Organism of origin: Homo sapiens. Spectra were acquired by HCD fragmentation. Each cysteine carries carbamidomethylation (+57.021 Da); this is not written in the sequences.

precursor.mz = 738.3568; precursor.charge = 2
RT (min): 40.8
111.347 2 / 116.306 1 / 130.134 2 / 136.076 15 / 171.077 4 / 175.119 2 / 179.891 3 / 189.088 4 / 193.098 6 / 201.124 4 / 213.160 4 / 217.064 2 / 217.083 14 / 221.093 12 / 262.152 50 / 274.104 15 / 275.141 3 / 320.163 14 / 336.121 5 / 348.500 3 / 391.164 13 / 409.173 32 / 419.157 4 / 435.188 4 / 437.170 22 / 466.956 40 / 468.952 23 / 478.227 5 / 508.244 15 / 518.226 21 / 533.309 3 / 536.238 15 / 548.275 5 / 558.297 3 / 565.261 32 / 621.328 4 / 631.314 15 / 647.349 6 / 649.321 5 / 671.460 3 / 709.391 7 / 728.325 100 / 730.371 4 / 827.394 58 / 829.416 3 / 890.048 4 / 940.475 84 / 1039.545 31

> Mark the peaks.
175.119 [y1 +R] | 262.152 [y2 +S] | 478.227 [y4 +TD] | 565.261 [y5 +S] | 728.325 [y6 +Y] | 827.394 [y7 +V] | 940.475 [y8 +L] | 1039.545 [y9 +V] | 217.083 [b2 +TD] | 274.104 [b3 +G] | 437.170 [b4 +Y] | 536.238 [b5 +V] | 649.321 [b6 +L] | 419.157 [b4-H2O] | 518.226 [b5-H2O] | 631.314 [b6-H2O] | 189.088 [a2] | 409.173 [a4] | 508.244 [a5] | 621.328 [a6] | 193.098 [int. GY-CO] | 213.160 [int. VL] | 221.093 [int. GY] | 320.163 [int. GYV] | 336.121 [int. DGY] | 435.188 [int. DGYV] | 136.076 [Y immonium]

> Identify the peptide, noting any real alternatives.
TDGYVLVYSTDSR (high)

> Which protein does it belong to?
NF-kappa-B inhibitor-interacting Ras-like protein 2 (NKIRAS2, Q9NYR9), residues 79 to 91.

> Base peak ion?
m/z 728.325, ion y6, the last 6 residues (YSTDSR), charge 1+.

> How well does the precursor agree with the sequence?
The m/z should be 738.3543 in theory, so the error is +3.4 ppm.